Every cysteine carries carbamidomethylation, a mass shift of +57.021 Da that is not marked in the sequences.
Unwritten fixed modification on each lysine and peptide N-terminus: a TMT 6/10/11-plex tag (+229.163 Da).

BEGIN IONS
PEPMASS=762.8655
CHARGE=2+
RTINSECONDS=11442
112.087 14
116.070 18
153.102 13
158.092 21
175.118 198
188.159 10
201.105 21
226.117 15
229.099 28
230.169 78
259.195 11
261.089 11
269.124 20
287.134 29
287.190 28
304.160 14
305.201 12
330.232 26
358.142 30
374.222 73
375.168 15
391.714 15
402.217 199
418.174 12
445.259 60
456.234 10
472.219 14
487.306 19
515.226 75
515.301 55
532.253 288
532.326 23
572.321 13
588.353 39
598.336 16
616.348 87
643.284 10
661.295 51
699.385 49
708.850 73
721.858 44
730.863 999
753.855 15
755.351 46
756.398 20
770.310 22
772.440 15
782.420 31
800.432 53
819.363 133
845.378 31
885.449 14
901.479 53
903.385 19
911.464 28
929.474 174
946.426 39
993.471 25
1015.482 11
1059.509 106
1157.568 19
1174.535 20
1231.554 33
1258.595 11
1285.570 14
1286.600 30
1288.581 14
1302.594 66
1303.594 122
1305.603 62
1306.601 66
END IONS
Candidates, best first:
1. GDLTM(ox)TEPMER (99%)
Mods: oxidation on M5
Calculated mass: 1523.7163 Da
Bond coverage: 8 of 10
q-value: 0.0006
Precursor neutral mass: 1523.716 Da
Matched peaks: 175.118: y1, 304.160: y2, 532.253: y4, 661.295: y5, 287.190: b1, 402.217: b2, 515.301: b3, 616.348: b4, 993.471: b7, 158.092: y1-NH3, 287.134: y2-NH3, 418.174: y3-NH3, 515.226: y4-NH3, 643.284: y5-H2O, 845.378: y7-CH4SO, 946.426: y8-CH4SO, 1059.509: y9-CH4SO, 1174.535: y10-CH4SO, 598.336: b4-H2O, 699.385: b5-CH4SO, 800.432: b6-CH4SO, 929.474: b7-CH4SO, 1157.568: b9-CH4SO, 1286.600: b10-CH4SO, 259.195: a1, 374.222: a2, 487.306: a3, 588.353: a4, 730.863: p-CH4SO++, 753.855: p-H2O++, 358.142: int(EPM), 112.087: imm(R-NH3), 230.169: intact tag

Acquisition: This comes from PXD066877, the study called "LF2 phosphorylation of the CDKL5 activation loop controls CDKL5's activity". The sample is from Chlamydomonas reinhardtii. Recorded for this sample: method: TMT 6-plex, Q Exactive Plus. The digestion used trypsin. Precursors were fragmented using HCD.